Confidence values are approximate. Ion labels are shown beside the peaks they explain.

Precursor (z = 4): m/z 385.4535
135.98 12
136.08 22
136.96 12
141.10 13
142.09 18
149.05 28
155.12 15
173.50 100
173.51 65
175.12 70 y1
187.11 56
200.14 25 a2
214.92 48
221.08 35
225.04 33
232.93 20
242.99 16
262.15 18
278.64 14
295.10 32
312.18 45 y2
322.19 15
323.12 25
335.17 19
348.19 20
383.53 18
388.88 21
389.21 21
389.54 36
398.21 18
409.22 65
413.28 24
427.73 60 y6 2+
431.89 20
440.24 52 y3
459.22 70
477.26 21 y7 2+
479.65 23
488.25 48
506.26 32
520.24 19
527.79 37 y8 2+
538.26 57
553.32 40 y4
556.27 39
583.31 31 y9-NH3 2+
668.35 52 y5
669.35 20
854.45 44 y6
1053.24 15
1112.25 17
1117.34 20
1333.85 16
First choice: NLEQTVK(cm)DLQHR
Assignment confidence: likely
Neutral mass: 1537.785 Da

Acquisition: Species: Sus scrofa. Conditions of this sample: material: vocal fold; treatment: native (not decellularized). The sample was digested using trypsin. Acquisition instrument: Orbitrap Fusion.